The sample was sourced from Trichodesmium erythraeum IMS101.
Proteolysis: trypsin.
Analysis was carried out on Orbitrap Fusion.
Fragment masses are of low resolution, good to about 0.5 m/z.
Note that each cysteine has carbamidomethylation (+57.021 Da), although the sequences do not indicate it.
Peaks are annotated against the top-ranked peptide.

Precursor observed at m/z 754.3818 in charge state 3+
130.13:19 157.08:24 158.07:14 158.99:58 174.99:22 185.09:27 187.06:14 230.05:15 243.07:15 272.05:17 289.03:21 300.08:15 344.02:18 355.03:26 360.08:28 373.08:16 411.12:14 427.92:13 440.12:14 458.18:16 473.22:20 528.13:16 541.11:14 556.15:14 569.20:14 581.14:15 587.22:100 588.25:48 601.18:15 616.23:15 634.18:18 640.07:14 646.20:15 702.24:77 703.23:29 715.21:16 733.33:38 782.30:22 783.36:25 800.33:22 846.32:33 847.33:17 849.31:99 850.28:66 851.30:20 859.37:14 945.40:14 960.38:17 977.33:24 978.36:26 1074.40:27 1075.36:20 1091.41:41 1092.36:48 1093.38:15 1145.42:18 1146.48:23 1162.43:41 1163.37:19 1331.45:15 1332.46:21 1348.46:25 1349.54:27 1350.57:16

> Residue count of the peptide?
20 residues in total.

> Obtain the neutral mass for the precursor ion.
2260.124 Da, which is the difference m/z − 1.00728 multiplied by 3.

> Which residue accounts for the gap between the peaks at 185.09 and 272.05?
The gap amounts to 86.96; the matching residue is serine (S) at residue mass 87.03.

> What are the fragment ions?
157.08 a2 or y1-H2O, 158.99 imm W, 174.99 y1, 185.09 b2, 272.05 b3, 289.03 y2, 355.03 b4-H2O, 360.08 y3, 373.08 b4, 458.18 a5, 473.22 y4, 569.20 y5-H2O, 587.22 y5, 588.25 y5 13C, 702.24 y6, 703.23 y6 13C, 782.30 b8-H2O, 783.36 b8-NH3, 800.33 b8, 849.31 y7, 850.28 y7 13C, 945.40 y16++, 960.38 y8-NH3, 977.33 y8, 1074.40 y19++ or y9-NH3, 1091.41 y9, 1145.42 y10-NH3, 1162.43 y10, 1163.37 y10 13C, 1348.46 y11

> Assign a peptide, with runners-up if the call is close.
1) LASTIENAIWANQFDNLANR, secure

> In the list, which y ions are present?
y1, y2, y3, y4, y5, y6, y7, y8, y9, y10, y11 and y16.